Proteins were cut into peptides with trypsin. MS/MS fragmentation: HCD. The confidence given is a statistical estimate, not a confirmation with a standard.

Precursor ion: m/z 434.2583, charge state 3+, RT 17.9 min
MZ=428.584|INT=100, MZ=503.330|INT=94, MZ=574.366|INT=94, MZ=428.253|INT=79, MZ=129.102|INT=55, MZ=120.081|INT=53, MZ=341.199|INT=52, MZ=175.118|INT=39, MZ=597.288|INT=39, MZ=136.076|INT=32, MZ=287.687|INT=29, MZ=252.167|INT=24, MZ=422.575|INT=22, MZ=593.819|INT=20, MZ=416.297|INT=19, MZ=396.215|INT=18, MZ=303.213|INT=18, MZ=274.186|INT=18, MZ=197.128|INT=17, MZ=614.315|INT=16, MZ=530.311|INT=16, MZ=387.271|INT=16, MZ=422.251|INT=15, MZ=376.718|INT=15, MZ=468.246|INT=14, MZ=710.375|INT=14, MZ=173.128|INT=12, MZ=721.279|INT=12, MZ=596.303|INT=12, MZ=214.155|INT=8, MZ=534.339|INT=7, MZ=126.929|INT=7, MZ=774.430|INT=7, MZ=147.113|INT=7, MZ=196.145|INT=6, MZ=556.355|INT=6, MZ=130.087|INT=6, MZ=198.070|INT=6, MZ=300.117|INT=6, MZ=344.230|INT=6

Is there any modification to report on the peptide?
The answer is no.

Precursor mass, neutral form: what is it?
It comes to 1299.753 Da, via (m/z − 1.00728) × 3.

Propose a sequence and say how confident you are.
QLKDEIASLKR, 99%

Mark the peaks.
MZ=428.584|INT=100 [parent-NH3^3], MZ=503.330|INT=94 [y4], MZ=574.366|INT=94 [y5], MZ=428.253|INT=79 [parent-H2O^3], MZ=129.102|INT=55 [unknown], MZ=120.081|INT=53 [unknown], MZ=341.199|INT=52 [unknown], MZ=175.118|INT=39 [y1], MZ=597.288|INT=39 [b5-NH3], MZ=136.076|INT=32 [unknown], MZ=287.687|INT=29 [y5^2], MZ=252.167|INT=24 [y4^2], MZ=422.575|INT=22 [unknown], MZ=593.819|INT=20 [unknown], MZ=416.297|INT=19 [y3], MZ=396.215|INT=18 [unknown], MZ=303.213|INT=18 [y2], MZ=274.186|INT=18 [unknown], MZ=197.128|INT=17 [unknown], MZ=614.315|INT=16 [b5], MZ=530.311|INT=16 [y9^2], MZ=387.271|INT=16 [unknown], MZ=422.251|INT=15 [unknown], MZ=376.718|INT=15 [unknown], MZ=468.246|INT=14 [b4-NH3], MZ=710.375|INT=14 [b6-NH3], MZ=173.128|INT=12 [unknown], MZ=721.279|INT=12 [unknown], MZ=596.303|INT=12 [b5-H2O], MZ=214.155|INT=8 [a2], MZ=534.339|INT=7 [unknown], MZ=126.929|INT=7 [unknown], MZ=774.430|INT=7 [unknown], MZ=147.113|INT=7 [unknown], MZ=196.145|INT=6 [unknown], MZ=556.355|INT=6 [y5-H2O], MZ=130.087|INT=6 [unknown], MZ=198.070|INT=6 [unknown], MZ=300.117|INT=6 [unknown], MZ=344.230|INT=6 [y6^2]

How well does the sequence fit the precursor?
Theoretical m/z 434.2576; mass error +1.6 ppm.

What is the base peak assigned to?
m/z 428.584: parent-NH3^3, the whole peptide after loss of ammonia.

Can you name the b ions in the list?
b5.